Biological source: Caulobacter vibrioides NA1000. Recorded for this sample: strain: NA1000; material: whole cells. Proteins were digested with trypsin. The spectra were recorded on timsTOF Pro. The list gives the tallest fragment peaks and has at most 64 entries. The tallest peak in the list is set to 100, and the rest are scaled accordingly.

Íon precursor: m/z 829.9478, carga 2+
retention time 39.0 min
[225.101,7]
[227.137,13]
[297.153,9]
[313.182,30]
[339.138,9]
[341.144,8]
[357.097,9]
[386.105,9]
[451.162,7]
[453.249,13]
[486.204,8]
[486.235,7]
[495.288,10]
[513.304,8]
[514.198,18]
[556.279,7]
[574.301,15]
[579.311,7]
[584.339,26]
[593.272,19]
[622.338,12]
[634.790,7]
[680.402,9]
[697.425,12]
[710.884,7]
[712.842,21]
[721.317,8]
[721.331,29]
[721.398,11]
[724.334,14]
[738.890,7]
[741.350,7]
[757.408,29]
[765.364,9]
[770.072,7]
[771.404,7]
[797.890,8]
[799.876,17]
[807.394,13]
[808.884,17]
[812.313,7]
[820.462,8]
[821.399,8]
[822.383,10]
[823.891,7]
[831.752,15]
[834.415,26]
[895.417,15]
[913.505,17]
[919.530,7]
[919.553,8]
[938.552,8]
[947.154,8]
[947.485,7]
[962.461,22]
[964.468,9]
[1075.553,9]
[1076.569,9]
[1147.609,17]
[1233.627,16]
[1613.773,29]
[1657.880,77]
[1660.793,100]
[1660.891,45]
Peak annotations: y5 = 593.272, y7 +GA = 721.331, y8 +I = 834.415, y10 +IQ = 1075.553, y12 +SA = 1233.627, b5 = 513.304, b6 +A = 584.339, b7 +I = 697.425, b5-H2O = 495.288, b7-NH3 = 680.402
Peptide: LQALSAIQIGAMDATR
Estimated confidence: 0.99
Theoretical neutral mass: 1657.8821 Da
Error: -0.7 ppm
Protein match: Ice nucleation protein (CCNA_01542, A0A0H3C9Q3)
Taxon: Caulobacter vibrioides
Observed mass: 1657.881 Da
Order not fixed by the main ion series: L1-L4, G10-A11, M12-R16